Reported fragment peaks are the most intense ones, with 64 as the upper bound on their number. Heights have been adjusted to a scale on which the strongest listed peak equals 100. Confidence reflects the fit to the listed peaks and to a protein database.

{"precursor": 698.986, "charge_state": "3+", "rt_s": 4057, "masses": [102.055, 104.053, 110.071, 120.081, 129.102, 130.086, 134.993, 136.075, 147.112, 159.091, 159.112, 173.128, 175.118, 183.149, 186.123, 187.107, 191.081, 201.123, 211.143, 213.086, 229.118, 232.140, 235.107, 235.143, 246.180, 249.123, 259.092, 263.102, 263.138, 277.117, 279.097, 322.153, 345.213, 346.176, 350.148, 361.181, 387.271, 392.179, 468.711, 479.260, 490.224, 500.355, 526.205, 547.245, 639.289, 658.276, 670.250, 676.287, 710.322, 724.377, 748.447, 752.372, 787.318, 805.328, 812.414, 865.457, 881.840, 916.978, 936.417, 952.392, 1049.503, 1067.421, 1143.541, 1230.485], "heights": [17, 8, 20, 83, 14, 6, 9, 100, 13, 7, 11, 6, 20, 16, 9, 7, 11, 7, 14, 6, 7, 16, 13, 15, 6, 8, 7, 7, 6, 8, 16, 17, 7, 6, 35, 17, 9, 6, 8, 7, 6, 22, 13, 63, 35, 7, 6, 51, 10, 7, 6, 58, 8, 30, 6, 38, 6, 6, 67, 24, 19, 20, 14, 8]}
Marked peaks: 102.06 immonium E, 110.07 immonium H, 120.08 immonium F, 136.08 immonium Y, 175.12 y1, 201.12 internal DL-CO, 229.12 internal DL, 232.14 y2, 235.11 internal DF-CO, 249.12 internal FE-CO, 259.09 internal EE, 263.10 internal DF, 277.12 internal FE, 279.10 internal YD, 361.18 y3, 392.18 internal LYD, 479.26 internal LHDL, 490.22 y4, 526.21 b4, 547.25 y5, 639.29 b5, 658.28 y6-H2O, 676.29 y6, 724.38 a6, 752.37 b6, 787.32 y7-H2O, 805.33 y7, 865.46 b7, 952.39 y8, 1067.42 y9, 1143.54 b9, 1230.49 y10
Assignment: C(cam)LHDLLLYDFEEGEEGR, confident
Mods: carbamidomethylation on C1
Theoretical neutral mass: 2093.9364 Da
Backbone bonds with an ion: 13 of 16
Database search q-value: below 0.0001

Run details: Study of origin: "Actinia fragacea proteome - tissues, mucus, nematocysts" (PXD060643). Sample origin: Actinia fragacea. For digestion, trypsin was used. Spectra from Q Exactive HF.